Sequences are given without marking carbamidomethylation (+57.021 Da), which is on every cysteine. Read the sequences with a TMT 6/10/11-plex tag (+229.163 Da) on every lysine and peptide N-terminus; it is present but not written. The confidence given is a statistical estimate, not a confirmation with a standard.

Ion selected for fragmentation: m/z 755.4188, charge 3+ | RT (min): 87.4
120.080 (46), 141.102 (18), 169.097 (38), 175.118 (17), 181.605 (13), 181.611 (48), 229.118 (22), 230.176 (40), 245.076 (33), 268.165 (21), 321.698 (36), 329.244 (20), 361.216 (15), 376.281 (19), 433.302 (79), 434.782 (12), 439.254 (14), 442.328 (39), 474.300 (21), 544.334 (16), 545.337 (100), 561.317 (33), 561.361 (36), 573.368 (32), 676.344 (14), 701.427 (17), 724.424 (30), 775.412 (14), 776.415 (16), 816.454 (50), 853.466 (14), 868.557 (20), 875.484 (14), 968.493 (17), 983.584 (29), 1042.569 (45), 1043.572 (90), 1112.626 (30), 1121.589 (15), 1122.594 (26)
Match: MIAPILDEIADEYQGK - 99%
Formula: C96[13C]8H168N20[15N]2O31S | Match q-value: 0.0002 | From protein: Thioredoxin 1 (trxA, P0AA27) | Precursor neutral mass: 2263.235 Da
Assigned peaks: y1 376.28, y2 433.30, y3 561.36, y4 724.42, y5 853.47, y6 968.49, b1 361.22, b2 474.30, b3 545.34, b6 868.56, b7 983.58, b8 1112.63, y3-NH3 544.33

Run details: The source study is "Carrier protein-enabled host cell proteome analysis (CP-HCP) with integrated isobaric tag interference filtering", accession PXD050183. The sample material stems from Escherichia coli. Experimental condition: strain: DH5-alpha; material: cell lysate digest; medium: LB broth. Enzymatic digestion was performed using trypsin. MS2 spectra: HCD, acquired on Orbitrap Fusion.